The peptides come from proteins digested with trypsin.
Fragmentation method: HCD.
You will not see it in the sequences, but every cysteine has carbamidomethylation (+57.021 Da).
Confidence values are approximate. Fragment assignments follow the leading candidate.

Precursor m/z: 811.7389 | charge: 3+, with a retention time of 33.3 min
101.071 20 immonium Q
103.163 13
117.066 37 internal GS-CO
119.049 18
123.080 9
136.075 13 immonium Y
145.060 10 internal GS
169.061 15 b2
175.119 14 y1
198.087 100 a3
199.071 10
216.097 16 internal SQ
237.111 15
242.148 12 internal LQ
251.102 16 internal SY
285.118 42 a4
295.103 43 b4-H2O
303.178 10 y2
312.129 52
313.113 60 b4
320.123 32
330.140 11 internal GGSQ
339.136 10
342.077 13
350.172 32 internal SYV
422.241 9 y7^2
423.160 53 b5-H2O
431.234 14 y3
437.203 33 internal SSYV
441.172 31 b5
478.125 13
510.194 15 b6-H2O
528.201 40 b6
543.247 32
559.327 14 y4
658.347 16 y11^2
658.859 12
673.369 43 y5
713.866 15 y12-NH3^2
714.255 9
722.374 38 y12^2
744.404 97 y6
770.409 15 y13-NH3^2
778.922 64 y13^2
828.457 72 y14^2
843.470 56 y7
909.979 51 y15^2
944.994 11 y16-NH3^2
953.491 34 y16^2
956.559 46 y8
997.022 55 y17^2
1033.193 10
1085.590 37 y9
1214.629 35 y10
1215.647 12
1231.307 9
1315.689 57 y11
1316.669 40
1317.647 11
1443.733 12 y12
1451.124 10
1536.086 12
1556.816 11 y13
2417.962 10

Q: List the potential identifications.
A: {"(pyro)-QGGSQSSYVLQTEELVANKQQR": "99%"}

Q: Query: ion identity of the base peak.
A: m/z 198.087 is labelled a3, which refers to the first 3 residues (QGG), charge 1+, minus CO.

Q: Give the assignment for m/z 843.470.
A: The annotation at m/z 843.470 is y7, which stands for the last 7 residues (VANKQQR), charge 1+.